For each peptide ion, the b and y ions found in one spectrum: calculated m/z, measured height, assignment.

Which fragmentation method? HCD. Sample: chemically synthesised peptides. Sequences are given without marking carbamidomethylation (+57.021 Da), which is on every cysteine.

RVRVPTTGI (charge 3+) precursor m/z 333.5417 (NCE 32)
810.494|3 = b7
709.447|2 = b6
511.346|3 = b4
434.262|100 = b8++
405.751|46 = b7++
355.227|29 = b6++
304.703|10 = b5++
256.177|57 = b2
206.643|58 = b3++
189.123|32 = y2
132.102|75 = y1

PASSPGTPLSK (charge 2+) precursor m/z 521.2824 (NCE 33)
944.505|46 = y10
895.452|1 = b10
873.468|79 = y9
808.420|2 = b9
786.436|26 = y8
699.404|100 = y7
695.336|1 = b8
602.351|9 = y6
598.283|4 = b7
545.329|4 = y5
444.282|66 = y4
440.214|1 = b5
393.721|2 = y8++
350.205|12 = y7++
347.229|3 = y3
343.161|18 = b4
256.129|30 = b3
234.145|22 = y2
169.097|71 = b2
147.113|7 = y1

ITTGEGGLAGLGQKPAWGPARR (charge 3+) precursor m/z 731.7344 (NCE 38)
1040.556|40 = y21++
990.032|77 = y20++
939.508|66 = y19++
931.992|5 = b20++
910.998|28 = y18++
910.501|22 = y8
846.476|100 = y17++
817.966|32 = y16++
789.455|8 = y15++
742.411|6 = y6
732.913|62 = y14++
697.394|40 = y13++
668.883|13 = y12++
612.341|27 = y11++
556.331|10 = y5
519.801|8 = y9++
455.754|14 = y8++
215.139|27 = b2
175.119|49 = y1

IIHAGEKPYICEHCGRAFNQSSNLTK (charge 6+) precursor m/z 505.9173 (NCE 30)
954.926|9 = y16++
847.065|4 = y21+++
810.389|11 = y14++
794.713|7 = b20+++
761.353|35 = y19+++
752.026|21 = b19+++
749.430|9 = b7
741.860|19 = y13++
729.002|12 = y18+++
674.648|11 = y17+++
649.352|31 = y6
636.953|16 = y16+++
633.333|18 = y11++
621.336|17 = b6
570.269|4 = b14+++
492.293|3 = b5
475.287|49 = y4
435.271|10 = b4
428.225|2 = b11+++
423.745|2 = b8++
375.219|8 = b7++
364.234|47 = b3
361.245|42 = y3
311.171|3 = b6++
248.160|100 = y2
227.175|19 = b2
181.126|2 = y3++
147.113|58 = y1

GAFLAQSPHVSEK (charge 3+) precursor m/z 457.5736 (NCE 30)
982.495|15 = y9
911.458|12 = y8
783.400|53 = y7
696.367|41 = y6
657.346|3 = y12++
621.828|10 = y11++
599.315|13 = y5
548.293|57 = y10++
548.283|57 = b11++
491.751|100 = y9++
462.256|9 = y4
460.255|3 = b5
456.233|23 = y8++
392.203|15 = y7++
389.218|5 = b4
363.187|18 = y3
348.687|9 = y6++
300.161|5 = y5++
276.134|40 = b3
147.113|18 = y1
129.066|17 = b2

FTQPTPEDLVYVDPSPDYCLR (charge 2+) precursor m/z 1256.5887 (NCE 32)
1937.895|8 = y16
1711.800|2 = y14
1596.773|3 = y13
1483.689|9 = y12
1384.620|27 = y11
1221.557|10 = y10
1128.557|1 = b10
1122.488|22 = y9
1068.501|2 = y18++
1007.461|100 = y8
969.451|3 = y16++
910.409|3 = y7
823.377|9 = y6
726.324|1 = y5
611.297|15 = y4
575.282|2 = b5
474.235|1 = b4
448.234|2 = y3
377.182|4 = b3
249.123|2 = b2
175.119|3 = y1

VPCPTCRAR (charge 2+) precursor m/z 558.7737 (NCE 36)
760.388|21 = y6
509.239|100 = y8++
460.713|10 = y7++
380.698|8 = y6++
197.128|7 = b2
175.119|35 = y1

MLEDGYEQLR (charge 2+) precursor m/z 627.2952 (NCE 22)
1122.543|14 = y9
1079.471|2 = b9
1009.458|100 = y8
966.387|3 = b8
880.416|54 = y7
838.329|3 = b7
765.389|29 = y6
709.286|3 = b6
708.367|8 = y5
561.775|18 = y9++
546.223|3 = b5
545.304|17 = y4
505.233|11 = y8++
489.201|11 = b4
416.262|11 = y3
374.174|17 = b3
288.203|6 = y2
245.132|66 = b2
175.119|8 = y1

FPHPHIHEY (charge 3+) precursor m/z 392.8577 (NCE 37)
795.378|39 = y6
729.383|2 = b6
698.326|16 = y5
616.299|4 = b5
561.267|23 = y4
466.722|5 = y7++
448.183|100 = y3
398.193|20 = y6++
382.187|9 = b3
349.666|5 = y5++
311.124|4 = y2
245.128|10 = b2
182.081|50 = y1

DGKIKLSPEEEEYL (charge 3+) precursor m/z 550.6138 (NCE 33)
1355.669|1 = b12
1226.626|2 = b11
1097.584|3 = b10
968.541|10 = b9
759.870|2 = b13++
742.446|8 = b7
678.338|22 = b12++
655.414|6 = b6
613.817|28 = b11++
549.295|18 = b10++
484.774|20 = b9++
420.253|1 = b8++
414.235|12 = b4
328.211|5 = b6++
301.151|23 = b3
295.165|21 = y2
173.056|1 = b2
132.102|100 = y1